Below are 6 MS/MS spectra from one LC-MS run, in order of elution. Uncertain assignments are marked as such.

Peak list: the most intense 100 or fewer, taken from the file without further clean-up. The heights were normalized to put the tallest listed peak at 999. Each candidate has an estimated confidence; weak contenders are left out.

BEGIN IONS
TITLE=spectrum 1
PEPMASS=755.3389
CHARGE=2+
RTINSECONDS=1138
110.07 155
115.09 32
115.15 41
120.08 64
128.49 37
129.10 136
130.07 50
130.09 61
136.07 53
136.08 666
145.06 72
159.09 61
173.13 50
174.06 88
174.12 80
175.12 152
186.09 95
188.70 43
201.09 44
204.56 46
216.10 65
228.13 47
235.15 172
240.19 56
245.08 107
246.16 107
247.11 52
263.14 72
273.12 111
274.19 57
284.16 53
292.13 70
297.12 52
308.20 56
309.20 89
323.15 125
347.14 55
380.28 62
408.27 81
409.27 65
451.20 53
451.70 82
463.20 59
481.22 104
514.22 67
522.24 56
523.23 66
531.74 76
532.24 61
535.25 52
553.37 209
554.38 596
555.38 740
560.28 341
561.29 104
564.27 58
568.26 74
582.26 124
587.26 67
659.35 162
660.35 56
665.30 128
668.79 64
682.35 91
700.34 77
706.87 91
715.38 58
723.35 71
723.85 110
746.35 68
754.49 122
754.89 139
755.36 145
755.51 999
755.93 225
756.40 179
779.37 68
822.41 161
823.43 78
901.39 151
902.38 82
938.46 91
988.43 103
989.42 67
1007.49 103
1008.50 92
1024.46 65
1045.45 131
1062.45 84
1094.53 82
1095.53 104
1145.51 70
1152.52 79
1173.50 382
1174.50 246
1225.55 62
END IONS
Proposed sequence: DEIQNMKEEM[Oxidation]AR
Estimated confidence: likely
Ion assignments:
y1+ 175.12
y2+ 246.16
y4+ 522.24
y6+ 779.37
y8+ 1024.46
y9+ 1152.52
b2+ 245.08
b8+ 988.43

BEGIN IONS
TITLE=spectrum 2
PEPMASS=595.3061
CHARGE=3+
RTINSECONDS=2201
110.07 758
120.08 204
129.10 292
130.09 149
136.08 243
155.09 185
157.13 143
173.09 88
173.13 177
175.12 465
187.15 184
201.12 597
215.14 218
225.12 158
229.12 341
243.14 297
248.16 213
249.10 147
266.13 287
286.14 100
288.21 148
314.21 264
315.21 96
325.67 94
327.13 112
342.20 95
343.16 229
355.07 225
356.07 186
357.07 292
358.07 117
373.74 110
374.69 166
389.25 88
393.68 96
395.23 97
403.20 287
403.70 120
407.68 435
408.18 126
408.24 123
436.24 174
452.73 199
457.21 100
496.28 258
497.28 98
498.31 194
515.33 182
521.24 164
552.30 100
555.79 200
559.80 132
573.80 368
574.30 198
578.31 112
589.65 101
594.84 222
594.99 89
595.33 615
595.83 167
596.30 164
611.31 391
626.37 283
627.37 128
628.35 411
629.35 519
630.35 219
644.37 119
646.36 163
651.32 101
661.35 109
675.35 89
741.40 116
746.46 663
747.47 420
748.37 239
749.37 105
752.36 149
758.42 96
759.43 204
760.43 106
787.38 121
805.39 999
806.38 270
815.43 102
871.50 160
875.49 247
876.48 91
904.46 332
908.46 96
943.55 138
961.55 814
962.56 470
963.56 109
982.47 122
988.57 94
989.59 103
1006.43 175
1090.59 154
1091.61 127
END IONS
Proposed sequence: HQGLPQEVLNENLLR, carrying an aluminium ion in place of three protons (+23.958 Da) at an undetermined site
Estimated confidence: probable
Ion assignments:
y1+ 175.12
y2+ 288.21
y4+ 515.33
y5+ 644.37
y6+ 758.42
y7+ 871.50
b2+ 266.13
b4+ 436.24
b6+ 661.35
b7++ 407.68
b8++ 457.21
y4-NH3+ 498.31
y5-H2O+ 626.37
y6-NH3+ 741.40
y14-NH3++ 815.43
b2-NH3+ 249.10
a4+ 408.24
immonium H 110.07
b7++ isotope 408.18
y5-H2O+ isotope 627.37

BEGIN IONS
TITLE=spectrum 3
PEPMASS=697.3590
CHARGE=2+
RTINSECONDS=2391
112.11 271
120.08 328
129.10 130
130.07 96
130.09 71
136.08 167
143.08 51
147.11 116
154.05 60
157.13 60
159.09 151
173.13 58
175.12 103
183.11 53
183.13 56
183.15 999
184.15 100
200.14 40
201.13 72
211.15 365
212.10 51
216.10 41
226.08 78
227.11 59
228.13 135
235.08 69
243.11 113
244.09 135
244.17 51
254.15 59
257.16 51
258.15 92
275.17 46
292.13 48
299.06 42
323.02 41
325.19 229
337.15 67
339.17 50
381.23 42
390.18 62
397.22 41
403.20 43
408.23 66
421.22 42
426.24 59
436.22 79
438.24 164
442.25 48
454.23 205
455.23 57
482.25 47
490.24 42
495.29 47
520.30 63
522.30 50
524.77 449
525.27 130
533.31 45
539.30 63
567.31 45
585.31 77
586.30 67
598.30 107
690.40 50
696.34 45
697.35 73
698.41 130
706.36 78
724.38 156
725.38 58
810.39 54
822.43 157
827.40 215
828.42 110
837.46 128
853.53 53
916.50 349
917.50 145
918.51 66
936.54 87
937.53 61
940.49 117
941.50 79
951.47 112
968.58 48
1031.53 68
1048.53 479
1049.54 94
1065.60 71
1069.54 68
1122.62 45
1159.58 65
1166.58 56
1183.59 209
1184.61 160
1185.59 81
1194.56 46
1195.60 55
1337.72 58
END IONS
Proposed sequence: [Delta:H(2)C(2)]-ALNEINQFYQK
Estimated confidence: likely
Ion assignments:
y1+ 147.11
y2+ 275.17
y3+ 438.24
y4+ 585.31
y6+ 827.40
y7+ 940.49
y8+ 1069.54
y9+ 1183.59
b2+ 211.15
b3+ 325.19
b4+ 454.23
b5+ 567.31
y1-H2O+ 129.10
y1-NH3+ 130.09
y2-H2O+ 257.16
y2-NH3+ 258.15
y6-NH3+ 810.39
y9-NH3+ 1166.58
b4-H2O+ 436.22
a2+ 183.15
a4+ 426.24
int. NQF 390.18
immonium F 120.08
immonium Y 136.08
a2+ isotope 184.15
b4+ isotope 455.23
y7+ isotope 941.50

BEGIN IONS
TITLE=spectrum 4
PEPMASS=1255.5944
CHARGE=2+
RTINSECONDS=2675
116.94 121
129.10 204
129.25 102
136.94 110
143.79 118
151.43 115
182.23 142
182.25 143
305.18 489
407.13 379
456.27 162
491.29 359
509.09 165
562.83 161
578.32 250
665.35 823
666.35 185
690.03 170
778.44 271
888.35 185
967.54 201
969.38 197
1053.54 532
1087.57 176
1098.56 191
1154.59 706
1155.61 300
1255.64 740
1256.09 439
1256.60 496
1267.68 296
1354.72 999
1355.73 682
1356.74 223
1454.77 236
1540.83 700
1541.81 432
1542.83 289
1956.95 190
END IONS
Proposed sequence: M[Oxidation]SGDFSDNVSVSITSSTISSSVASK picked at isotope +1
Estimated confidence: probable
Molecular formula: C102H169N27O44S
Backbone bonds with an ion: 11 of 24
Ion assignments:
y3+ 305.18
y5+ 491.29
y6+ 578.32
y7+ 665.35
y8+ 778.44
y11+ 1053.54
y12+ 1154.59
y13+ 1267.68
y14+ 1354.72
y16+ 1540.83
b4+ 407.13
b9+ 969.38
y1-H2O+ 129.10
y14+ isotope 1355.73

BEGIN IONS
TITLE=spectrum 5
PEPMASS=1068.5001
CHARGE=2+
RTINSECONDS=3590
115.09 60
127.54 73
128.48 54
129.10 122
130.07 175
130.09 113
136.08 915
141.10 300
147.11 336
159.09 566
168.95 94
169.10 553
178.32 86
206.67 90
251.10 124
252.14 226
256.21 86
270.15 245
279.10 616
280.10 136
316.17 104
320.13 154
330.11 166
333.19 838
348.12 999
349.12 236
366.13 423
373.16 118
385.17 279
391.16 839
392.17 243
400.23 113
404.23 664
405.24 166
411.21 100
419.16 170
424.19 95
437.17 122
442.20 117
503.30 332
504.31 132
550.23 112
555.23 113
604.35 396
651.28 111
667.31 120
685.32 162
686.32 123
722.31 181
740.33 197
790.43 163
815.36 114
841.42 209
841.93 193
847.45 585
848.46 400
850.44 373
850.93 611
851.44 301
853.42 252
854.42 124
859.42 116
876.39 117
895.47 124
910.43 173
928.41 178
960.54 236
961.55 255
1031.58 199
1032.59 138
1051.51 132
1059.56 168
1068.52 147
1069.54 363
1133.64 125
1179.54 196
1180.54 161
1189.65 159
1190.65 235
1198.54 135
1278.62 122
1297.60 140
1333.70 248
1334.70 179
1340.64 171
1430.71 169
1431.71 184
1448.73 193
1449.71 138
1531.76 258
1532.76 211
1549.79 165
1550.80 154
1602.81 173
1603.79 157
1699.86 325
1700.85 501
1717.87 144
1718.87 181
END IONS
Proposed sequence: no confident match

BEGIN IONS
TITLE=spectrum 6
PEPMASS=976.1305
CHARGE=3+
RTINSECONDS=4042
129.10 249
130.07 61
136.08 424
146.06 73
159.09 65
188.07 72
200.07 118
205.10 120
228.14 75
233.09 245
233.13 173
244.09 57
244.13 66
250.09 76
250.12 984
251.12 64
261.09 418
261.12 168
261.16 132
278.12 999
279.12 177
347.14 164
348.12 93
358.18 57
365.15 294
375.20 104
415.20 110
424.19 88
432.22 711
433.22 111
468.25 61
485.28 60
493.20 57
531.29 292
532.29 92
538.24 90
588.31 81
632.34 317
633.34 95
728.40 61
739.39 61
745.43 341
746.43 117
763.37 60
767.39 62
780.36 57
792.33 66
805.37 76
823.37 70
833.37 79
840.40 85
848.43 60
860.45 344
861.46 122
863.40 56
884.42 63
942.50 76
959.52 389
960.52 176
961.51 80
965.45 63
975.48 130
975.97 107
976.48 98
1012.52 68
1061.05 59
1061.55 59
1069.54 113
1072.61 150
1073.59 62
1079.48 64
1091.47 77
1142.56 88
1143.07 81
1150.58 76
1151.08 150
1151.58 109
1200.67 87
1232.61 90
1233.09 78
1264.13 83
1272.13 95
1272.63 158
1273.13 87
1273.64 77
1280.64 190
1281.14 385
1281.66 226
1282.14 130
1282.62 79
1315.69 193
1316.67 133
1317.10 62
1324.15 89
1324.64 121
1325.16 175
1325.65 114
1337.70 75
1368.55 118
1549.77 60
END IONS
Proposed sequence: NYSPYYNTIDDLKDQIVDLTVGNNK and an aluminium ion in place of three protons (+23.958 Da), position not fixed by the fragments
Estimated confidence: probable
Ion assignments:
y2+ 261.16
y3+ 375.20
y4+ 432.22
y5+ 531.29
y6+ 632.34
y7+ 745.43
y8+ 860.45
y9+ 959.52
y10+ 1072.61
y11+ 1200.67
y12+ 1315.69
y15++ 848.43
y21++ 1233.09
y23++ 1325.16
b2+ 278.12
b3+ 365.15
b18++ 1091.47
y1-H2O+ 129.10
y2-NH3+ 244.13
y3-NH3+ 358.18
y4-NH3+ 415.20
y7-NH3+ 728.40
y9-NH3+ 942.50
y20-H2O++ 1142.56
b2-NH3+ 261.09
b3-H2O+ 347.14
b3-NH3+ 348.12
a2+ 250.12
int. PY-CO 233.13
int. DQ 244.09
int. PY 261.12
int. PYY 424.19
int. LKDQ 485.28
int. PYYN 538.24
immonium Y 136.08
a2+ isotope 251.12
b2+ isotope 279.12
y4+ isotope 433.22
y5+ isotope 532.29
y6+ isotope 633.34
y7+ isotope 746.43
y8+ isotope 861.46
y9+ isotope 960.52
y20-H2O++ isotope 1143.07

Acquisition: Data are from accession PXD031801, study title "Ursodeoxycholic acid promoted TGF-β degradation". The sample derives from Mus musculus. The study asks how ursodeoxycholic acid lowers TGF-β1 protein via the TGR5-cAMP-PKA axis. Immunoprecipitates from HEK293T cells overexpressing TGF-β1, with or without PKA catalytic subunit (PRKACA), were analysed by LC-MS/MS. The aim was to find interacting proteins and Ser/Thr phosphorylation sites of TGF-β1. The sample: strain: HEK293T; material: immunoprecipitate from cells. The peptides come from proteins digested with trypsin. Tandem mass spectra were obtained on Orbitrap Fusion Lumos by means of HCD fragmentation.